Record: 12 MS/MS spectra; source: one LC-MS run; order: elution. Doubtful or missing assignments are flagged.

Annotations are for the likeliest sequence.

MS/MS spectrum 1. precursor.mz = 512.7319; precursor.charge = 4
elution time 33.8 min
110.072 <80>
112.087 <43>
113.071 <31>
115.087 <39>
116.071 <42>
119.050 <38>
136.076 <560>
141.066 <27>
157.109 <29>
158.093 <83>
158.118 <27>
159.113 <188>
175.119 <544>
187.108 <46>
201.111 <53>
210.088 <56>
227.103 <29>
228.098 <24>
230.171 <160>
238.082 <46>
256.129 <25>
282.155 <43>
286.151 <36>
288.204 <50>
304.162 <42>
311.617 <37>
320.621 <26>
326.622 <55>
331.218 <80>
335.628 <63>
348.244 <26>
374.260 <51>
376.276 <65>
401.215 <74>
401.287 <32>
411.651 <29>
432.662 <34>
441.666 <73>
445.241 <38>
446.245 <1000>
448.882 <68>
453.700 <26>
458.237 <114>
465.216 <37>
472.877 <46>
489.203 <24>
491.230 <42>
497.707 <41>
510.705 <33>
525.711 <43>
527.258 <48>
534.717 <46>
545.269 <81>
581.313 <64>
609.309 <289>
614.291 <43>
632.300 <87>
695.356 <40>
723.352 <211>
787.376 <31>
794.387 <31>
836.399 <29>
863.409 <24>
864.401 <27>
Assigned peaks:
immonium R-NH3: 112.09
immonium Y: 136.08
y1-H2O: 157.11
y1-NH3: 158.09
internal SV-CO: 159.11
y1: 175.12
internal SV: 187.11
y3++: 201.11
internal PE: 227.10
tag ion: 230.17
y2-H2O: 286.15
y2: 304.16
b1: 331.22
y3: 401.22
y8-H2O++: 432.66
y8++: 441.67
b2: 446.25
y4: 458.24
y10-H2O++: 525.71
y5-H2O: 527.26
y10++: 534.72
y5: 545.27
a3: 581.31
b3: 609.31
y6-H2O: 614.29
y6: 632.30
a4: 695.36
b4: 723.35
b5: 794.39
b6-H2O: 863.41
b6-NH3: 864.40
First choice: (tmt)-TDYNASVSVPDSSGPER plus a calcium ion in place of two protons (+37.947 Da), site not determined
Chance of being right: 0.90

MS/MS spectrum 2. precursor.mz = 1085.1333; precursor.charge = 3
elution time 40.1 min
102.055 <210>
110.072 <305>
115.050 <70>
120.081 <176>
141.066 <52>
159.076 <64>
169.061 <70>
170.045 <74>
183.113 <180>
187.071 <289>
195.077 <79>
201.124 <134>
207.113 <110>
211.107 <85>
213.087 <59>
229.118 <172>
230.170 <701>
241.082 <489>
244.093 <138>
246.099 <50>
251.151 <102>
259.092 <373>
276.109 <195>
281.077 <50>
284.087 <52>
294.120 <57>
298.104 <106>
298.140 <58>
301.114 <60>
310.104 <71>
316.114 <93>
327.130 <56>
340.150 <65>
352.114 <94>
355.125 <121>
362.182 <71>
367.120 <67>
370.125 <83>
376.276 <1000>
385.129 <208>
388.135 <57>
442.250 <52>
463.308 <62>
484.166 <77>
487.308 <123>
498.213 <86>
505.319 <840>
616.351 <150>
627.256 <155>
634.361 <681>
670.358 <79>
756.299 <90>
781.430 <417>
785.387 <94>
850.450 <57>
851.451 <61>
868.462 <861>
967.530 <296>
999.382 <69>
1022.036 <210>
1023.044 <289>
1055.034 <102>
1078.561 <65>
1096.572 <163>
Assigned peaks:
immonium E: 102.06
immonium H: 110.07
internal GG: 115.05
immonium F: 120.08
internal EG-CO: 159.08
internal EG-H2O: 169.06
internal EG: 187.07
internal EV-CO: 201.12
internal EV-H2O: 211.11
internal EV: 229.12
tag ion: 230.17
internal EE-H2O: 241.08
internal EN: 244.09
internal HL: 251.15
internal EE: 259.09
internal EEG-H2O: 298.10
internal GEN: 301.11
internal EEG: 316.11
b3-H2O: 367.12
internal EEE-H2O: 370.13
y1: 376.28
b3: 385.13
internal EEE: 388.14
y2-H2O: 487.31
b4: 498.21
y2: 505.32
y3-H2O: 616.35
b5: 627.26
y3: 634.36
b6: 756.30
y4: 781.43
y5-H2O: 850.45
y5-H2O M+1: 851.45
y5: 868.46
y6: 967.53
b9: 999.38
y7-H2O: 1078.56
y7: 1096.57
First choice: SC(cam)HLEEGGENGEEGGEEEEVEVSFEEK(tmt)
Chance of being right: 0.90
Precursor error: +1.6 ppm
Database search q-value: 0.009

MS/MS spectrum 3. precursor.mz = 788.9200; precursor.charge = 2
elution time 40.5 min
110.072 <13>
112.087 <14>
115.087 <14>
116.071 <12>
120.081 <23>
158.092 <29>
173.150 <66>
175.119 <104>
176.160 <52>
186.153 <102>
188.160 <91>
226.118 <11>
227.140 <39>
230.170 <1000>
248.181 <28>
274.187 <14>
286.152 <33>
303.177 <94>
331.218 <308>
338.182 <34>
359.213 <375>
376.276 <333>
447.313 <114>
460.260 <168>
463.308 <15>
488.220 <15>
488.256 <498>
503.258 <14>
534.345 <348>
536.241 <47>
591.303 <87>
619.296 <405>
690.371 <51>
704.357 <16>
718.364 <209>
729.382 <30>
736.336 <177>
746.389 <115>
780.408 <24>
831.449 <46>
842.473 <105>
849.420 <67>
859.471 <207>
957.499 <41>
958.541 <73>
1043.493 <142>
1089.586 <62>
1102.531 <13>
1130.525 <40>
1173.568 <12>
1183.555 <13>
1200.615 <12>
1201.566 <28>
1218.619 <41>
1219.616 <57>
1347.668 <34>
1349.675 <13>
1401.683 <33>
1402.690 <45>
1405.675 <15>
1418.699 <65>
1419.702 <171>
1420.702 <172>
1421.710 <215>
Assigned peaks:
tag ion: 230.17
a1: 331.22
b1: 359.21
y1: 376.28
y2: 447.31
a2: 460.26
b2: 488.26
y3: 534.35
a3: 591.30
b3: 619.30
a4: 690.37
b4: 718.36
y5: 746.39
precursor-NH3++: 780.41
b5: 831.45
y6: 859.47
y7: 958.54
b7: 1043.49
y8: 1089.59
a8: 1102.53
b8: 1130.53
a9: 1173.57
b9-H2O: 1183.56
y9-H2O: 1200.62
b9: 1201.57
y9: 1218.62
y9 M+1: 1219.62
First choice: (tmt)-EEMVLD(-h2o)DSAK(tmt)
Chance of being right: 0.45
Could also be: (tmt)-EEMVLDD(-h2o)SAK(tmt) (0.45)

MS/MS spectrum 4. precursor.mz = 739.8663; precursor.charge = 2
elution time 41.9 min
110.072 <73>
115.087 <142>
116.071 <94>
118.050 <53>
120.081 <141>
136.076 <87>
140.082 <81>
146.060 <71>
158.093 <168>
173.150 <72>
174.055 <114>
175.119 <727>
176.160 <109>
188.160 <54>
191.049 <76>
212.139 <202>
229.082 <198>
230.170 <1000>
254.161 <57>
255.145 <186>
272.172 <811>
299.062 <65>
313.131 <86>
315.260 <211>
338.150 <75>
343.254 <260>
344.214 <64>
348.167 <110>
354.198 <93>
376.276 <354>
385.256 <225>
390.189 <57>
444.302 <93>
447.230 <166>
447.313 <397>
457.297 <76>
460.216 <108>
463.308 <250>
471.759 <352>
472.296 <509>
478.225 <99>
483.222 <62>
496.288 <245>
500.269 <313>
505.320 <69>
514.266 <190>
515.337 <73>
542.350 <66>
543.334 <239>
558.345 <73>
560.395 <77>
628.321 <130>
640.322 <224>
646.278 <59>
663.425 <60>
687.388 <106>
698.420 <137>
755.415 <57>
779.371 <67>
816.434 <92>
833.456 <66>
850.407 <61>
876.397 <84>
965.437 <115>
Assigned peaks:
y1-NH3: 158.09
y1: 175.12
tag ion: 230.17
y2-H2O: 254.16
y2-NH3: 255.15
y2: 272.17
a1: 315.26
b1: 343.25
y3: 385.26
a2: 444.30
b2: 472.30
y4-H2O: 496.29
a3: 515.34
b3: 543.33
b5: 779.37
b6: 850.41
b7: 965.44
First choice: (tmt)-LEAPDADELPR with an aluminium ion in place of three protons (+23.958 Da) (unlocalised)
Chance of being right: 0.90

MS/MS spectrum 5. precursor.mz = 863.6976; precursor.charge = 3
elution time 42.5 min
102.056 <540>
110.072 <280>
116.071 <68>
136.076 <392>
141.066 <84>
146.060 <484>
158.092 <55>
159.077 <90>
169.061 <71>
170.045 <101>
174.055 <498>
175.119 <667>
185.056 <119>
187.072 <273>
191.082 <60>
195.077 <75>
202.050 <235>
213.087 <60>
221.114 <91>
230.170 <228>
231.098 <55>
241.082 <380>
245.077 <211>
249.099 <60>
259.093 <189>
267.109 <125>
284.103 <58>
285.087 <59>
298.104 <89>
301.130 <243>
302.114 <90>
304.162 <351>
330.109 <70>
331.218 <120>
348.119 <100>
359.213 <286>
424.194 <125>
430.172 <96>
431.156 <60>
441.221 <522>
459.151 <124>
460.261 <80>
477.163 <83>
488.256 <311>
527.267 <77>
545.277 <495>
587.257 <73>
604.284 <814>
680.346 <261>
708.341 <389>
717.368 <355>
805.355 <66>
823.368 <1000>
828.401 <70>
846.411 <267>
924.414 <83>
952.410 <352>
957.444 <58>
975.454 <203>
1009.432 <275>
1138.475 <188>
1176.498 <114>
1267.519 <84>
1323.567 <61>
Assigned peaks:
immonium E: 102.06
immonium H: 110.07
immonium Y: 136.08
y1-NH3: 158.09
internal EG-CO: 159.08
internal EG-H2O: 169.06
y1: 175.12
internal EG: 187.07
y3++: 221.11
tag ion: 230.17
internal EE-CO: 231.10
internal EE-H2O: 241.08
internal DE: 245.08
internal HE-H2O: 249.10
internal EE: 259.09
internal HE: 267.11
internal YH: 301.13
y2: 304.16
internal EW(diox)-H2O: 330.11
a1: 331.22
internal EW(diox): 348.12
b1: 359.21
y3-NH3: 424.19
internal YHE: 430.17
y3: 441.22
internal EEW(diox)-H2O: 459.15
a2: 460.26
internal EEW(diox): 477.16
b2: 488.26
b3-H2O: 527.27
b3: 545.28
y4-NH3: 587.26
y4: 604.28
a4: 680.35
b4: 708.34
y5: 717.37
b5-H2O: 805.36
b5: 823.37
y6-H2O: 828.40
y6: 846.41
a6: 924.41
b6: 952.41
y7-H2O: 957.44
y7: 975.45
b7: 1009.43
b8: 1138.48
y8-NH3: 1176.50
b9: 1267.52
First choice: (tmt)-EEGYDEGEEEW(diox)EEIYHER
Chance of being right: 0.90
Precursor error: +1.7 ppm
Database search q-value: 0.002

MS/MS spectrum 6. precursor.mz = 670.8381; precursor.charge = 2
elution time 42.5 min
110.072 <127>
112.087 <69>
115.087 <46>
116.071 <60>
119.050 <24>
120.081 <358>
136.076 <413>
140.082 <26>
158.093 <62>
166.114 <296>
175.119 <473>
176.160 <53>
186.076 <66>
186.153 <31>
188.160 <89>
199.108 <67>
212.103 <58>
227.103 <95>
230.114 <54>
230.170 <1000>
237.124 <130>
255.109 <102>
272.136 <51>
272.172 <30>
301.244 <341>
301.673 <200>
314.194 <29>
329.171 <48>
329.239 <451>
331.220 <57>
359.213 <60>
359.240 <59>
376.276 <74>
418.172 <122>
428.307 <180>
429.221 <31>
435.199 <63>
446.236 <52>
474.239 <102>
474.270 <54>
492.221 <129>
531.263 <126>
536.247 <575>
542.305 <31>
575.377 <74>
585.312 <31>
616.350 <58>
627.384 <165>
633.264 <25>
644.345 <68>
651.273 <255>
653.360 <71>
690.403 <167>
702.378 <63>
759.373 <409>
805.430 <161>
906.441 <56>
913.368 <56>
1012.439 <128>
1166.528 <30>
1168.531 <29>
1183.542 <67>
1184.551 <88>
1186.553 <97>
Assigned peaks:
immonium R-NH3: 112.09
immonium F: 120.08
immonium Y: 136.08
y1-NH3: 158.09
y1: 175.12
tag ion: 230.17
y2-NH3: 255.11
y2: 272.14
a1: 301.24
b1: 329.24
y3-NH3: 418.17
b2: 428.31
y3: 435.20
y4: 536.25
b3: 575.38
y5-H2O: 633.26
y5: 651.27
b4: 690.40
b5: 805.43
y7: 913.37
y8: 1012.44
First choice: (tmt)-VVFDDTYD(-h2o)R
Chance of being right: 0.90
Precursor error: +0.4 ppm
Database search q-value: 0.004

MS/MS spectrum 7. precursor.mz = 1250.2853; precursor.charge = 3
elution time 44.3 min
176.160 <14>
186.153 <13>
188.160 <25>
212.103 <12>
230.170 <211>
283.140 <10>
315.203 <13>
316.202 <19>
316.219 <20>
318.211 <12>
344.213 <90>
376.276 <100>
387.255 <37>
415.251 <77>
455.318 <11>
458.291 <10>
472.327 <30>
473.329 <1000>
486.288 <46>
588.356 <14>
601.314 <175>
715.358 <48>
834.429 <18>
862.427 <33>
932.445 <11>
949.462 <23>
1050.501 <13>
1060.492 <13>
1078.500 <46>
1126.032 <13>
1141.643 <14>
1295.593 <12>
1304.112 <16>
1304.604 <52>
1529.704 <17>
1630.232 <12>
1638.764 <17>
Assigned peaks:
internal PN: 212.10
tag ion: 230.17
internal APN: 283.14
a1: 316.22
b1: 344.21
y1: 376.28
a2: 387.26
b2: 415.25
y2-H2O: 455.32
a3: 458.29
y2: 473.33
b3: 486.29
y3: 588.36
b4: 601.31
b5: 715.36
a6: 834.43
b6: 862.43
b7: 949.46
a8: 1050.50
b8-H2O: 1060.49
b8: 1078.50
y9: 1141.64
b23-NH3++: 1295.59
b23++: 1304.11
b23++ M+1: 1304.60
First choice: (tmt)-NAADNFSEPSESSGAITARDEIDAPNASLDPK(tmt) selected as M+1
Chance of being right: 0.40

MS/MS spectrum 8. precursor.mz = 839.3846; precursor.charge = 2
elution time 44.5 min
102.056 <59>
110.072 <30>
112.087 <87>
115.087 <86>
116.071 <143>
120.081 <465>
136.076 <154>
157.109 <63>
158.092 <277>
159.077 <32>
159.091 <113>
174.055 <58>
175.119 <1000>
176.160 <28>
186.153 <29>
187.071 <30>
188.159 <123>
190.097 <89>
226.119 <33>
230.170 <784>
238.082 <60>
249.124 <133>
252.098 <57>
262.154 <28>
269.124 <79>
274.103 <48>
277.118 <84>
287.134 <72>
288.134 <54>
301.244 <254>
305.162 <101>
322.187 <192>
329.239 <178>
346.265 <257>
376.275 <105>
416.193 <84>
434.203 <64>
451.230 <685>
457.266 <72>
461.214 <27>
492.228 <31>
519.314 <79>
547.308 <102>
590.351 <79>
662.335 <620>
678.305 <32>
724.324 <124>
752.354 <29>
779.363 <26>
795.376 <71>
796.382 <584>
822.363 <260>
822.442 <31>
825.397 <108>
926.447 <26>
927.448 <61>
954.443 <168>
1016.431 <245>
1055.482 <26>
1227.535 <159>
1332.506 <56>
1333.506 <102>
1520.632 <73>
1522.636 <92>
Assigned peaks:
immonium E: 102.06
immonium R-NH3: 112.09
immonium F: 120.08
immonium Y: 136.08
y1-H2O: 157.11
y1-NH3: 158.09
internal TG: 159.08
immonium W: 159.09
y1: 175.12
tag ion: 230.17
internal FE-CO: 249.12
internal TGD: 274.10
internal FE: 277.12
y2-NH3: 287.13
a1: 301.24
b1: 329.24
y3-NH3: 434.20
y3: 451.23
a2: 519.31
b2: 547.31
b3: 662.34
y6: 724.32
b4: 825.40
a5: 926.45
b5: 954.44
y8: 1016.43
b6: 1055.48
b8: 1227.54
y10-NH3: 1332.51
First choice: (tmt)-VW(diox)DYETGDFER
Chance of being right: 0.90
Precursor error: +1.5 ppm
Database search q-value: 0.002

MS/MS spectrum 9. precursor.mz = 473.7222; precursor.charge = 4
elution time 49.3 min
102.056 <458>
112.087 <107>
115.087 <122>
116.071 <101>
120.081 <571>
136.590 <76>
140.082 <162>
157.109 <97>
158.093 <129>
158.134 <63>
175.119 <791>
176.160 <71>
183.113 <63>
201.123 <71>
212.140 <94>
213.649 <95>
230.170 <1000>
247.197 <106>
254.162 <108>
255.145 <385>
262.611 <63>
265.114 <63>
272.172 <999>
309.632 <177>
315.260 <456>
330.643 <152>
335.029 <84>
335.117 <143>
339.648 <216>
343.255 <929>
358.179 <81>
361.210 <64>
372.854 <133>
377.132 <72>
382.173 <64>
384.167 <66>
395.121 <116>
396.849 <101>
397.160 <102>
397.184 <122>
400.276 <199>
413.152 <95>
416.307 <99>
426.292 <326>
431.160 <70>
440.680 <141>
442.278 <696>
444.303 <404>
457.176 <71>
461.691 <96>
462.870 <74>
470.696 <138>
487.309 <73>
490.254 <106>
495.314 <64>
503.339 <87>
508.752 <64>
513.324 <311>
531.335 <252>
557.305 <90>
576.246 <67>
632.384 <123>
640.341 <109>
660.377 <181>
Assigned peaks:
immonium E: 102.06
immonium R-NH3: 112.09
immonium F: 120.08
y2++: 136.59
y1-H2O: 157.11
y1-NH3: 158.09
y1: 175.12
tag ion: 230.17
y2-H2O: 254.16
y2-NH3: 255.15
y2: 272.17
a1: 315.26
b1: 343.26
a2: 416.31
b2-H2O: 426.29
y4: 442.28
b2: 444.30
a3: 503.34
b3-H2O: 513.32
b3: 531.34
a4: 632.38
b4: 660.38
First choice: (tmt)-LTSEEVFDM(ox)DGIPR + a calcium ion in place of two protons (+37.947 Da) (site open)
Chance of being right: 0.90

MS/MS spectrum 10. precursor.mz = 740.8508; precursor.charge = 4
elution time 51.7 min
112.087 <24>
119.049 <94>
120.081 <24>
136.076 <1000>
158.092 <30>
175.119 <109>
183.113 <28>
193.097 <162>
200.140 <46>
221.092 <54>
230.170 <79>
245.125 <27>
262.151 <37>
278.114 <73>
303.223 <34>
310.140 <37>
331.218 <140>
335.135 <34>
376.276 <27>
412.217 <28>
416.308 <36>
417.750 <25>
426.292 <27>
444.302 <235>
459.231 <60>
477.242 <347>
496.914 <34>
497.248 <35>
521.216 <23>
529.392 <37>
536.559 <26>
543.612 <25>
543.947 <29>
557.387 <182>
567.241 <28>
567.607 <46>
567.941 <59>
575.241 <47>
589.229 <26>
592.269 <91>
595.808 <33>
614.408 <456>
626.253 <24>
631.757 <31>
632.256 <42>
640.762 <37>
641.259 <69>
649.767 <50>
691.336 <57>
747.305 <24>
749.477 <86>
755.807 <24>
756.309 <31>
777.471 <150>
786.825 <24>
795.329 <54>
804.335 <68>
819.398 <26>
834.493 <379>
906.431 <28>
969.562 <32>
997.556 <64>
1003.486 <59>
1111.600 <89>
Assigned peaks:
immonium R-NH3: 112.09
immonium Y: 136.08
y1-NH3: 158.09
y1: 175.12
internal GY-CO: 193.10
internal GY: 221.09
tag ion: 230.17
y2-NH3: 245.13
y2: 262.15
internal YN: 278.11
a1: 303.22
internal PPD: 310.14
b1: 331.22
internal GYN: 335.14
internal PSQV: 412.22
a2: 416.31
b2-H2O: 426.29
b2: 444.30
y4-H2O: 459.23
y4: 477.24
a3: 529.39
b3: 557.39
y5-NH3: 575.24
y5: 592.27
b4: 614.41
y11-H2O++: 640.76
y11-NH3++: 641.26
y11++: 649.77
y6: 691.34
a5: 749.48
y13++: 755.81
y13++ M+1: 756.31
b5: 777.47
y14-H2O++: 795.33
y14++: 804.34
y7: 819.40
b6: 834.49
y8: 906.43
a7: 969.56
b7: 997.56
y9: 1003.49
b8: 1111.60
First choice: (tmt)-TLLGYGYNIEPPDQEPSQVDSQSR, carrying a calcium ion in place of two protons (+37.947 Da) at an undetermined site
Chance of being right: 0.90

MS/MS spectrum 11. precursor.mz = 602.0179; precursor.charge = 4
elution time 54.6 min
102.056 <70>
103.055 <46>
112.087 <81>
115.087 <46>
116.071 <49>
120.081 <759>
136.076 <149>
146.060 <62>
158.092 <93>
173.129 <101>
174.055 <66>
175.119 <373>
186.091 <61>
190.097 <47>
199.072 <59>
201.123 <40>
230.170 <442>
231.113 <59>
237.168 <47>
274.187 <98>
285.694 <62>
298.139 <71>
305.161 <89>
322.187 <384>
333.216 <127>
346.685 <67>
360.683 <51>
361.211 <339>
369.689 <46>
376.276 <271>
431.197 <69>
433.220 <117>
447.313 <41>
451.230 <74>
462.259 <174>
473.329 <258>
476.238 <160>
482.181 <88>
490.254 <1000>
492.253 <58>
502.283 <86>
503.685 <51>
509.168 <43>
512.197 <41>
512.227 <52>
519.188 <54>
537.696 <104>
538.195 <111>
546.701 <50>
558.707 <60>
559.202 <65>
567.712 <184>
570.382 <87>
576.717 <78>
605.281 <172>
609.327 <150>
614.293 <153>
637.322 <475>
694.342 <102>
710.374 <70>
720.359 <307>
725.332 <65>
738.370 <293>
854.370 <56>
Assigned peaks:
immonium E: 102.06
immonium R-NH3: 112.09
immonium F: 120.08
immonium Y: 136.08
y1-NH3: 158.09
internal TV-CO: 173.13
y1: 175.12
internal TV: 201.12
tag ion: 230.17
y2-NH3: 305.16
y2: 322.19
a1: 333.22
b1: 361.21
y3-H2O: 433.22
y3: 451.23
a2: 462.26
b2: 490.25
y7-NH3++: 503.69
y7++: 512.20
y8-H2O++: 567.71
y8++: 576.72
a3: 609.33
y4: 614.29
b3: 637.32
a4: 710.37
b4-H2O: 720.36
b4: 738.37
First choice: (tmt)-MEFTVTSLDENQEYEFR with a calcium ion in place of two protons (+37.947 Da); the site is not settled
Chance of being right: 0.90

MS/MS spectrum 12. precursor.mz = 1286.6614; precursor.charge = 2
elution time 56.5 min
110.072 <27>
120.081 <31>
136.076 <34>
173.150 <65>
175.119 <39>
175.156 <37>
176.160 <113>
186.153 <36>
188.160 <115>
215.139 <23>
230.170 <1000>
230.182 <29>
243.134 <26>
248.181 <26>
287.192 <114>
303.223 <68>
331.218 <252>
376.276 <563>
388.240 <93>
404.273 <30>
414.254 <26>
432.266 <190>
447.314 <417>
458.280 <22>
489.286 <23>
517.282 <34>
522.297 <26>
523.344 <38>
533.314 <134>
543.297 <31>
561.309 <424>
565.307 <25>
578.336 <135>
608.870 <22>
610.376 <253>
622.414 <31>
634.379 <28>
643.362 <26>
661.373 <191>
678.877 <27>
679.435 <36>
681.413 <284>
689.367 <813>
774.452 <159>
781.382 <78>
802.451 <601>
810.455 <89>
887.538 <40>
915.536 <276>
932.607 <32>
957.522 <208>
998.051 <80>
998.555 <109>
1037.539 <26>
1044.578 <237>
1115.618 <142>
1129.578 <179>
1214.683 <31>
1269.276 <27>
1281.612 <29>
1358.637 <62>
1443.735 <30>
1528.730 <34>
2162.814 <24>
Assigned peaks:
immonium F: 120.08
immonium Y: 136.08
internal IE-CO: 215.14
tag ion: 230.17
internal IE: 243.13
a1: 303.22
b1: 331.22
y1: 376.28
a2: 404.27
b2-H2O: 414.25
b2: 432.27
y2: 447.31
a3: 533.31
b3-H2O: 543.30
b3: 561.31
y3: 610.38
a4: 661.37
y4: 681.41
b4: 689.37
a5: 774.45
b5: 802.45
y5: 810.46
a6: 887.54
b6: 915.54
y6: 957.52
b7: 1044.58
b8: 1115.62
y8: 1129.58
b9: 1214.68
y10: 1358.64
First choice: (tmt)-TTEQLIEAVNN(deam)GDFEAYAK(tmt)
Chance of being right: 0.98
Precursor error: -1.1 ppm

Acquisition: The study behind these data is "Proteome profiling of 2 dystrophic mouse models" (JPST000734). The analysed material came from Mus musculus. Recorded for this sample: strain: C57BL/6 background; material: tibialis anterior muscle; health: mixed: healthy and Duchenne muscular dystrophy models; time: 80 weeks of age; multiplexed genotypes: wild type, mdx, mdx52 (3 mice each); fraction: IEF fraction 09. Proteins were cut into peptides with trypsin. These are HCD spectra acquired on Q Exactive.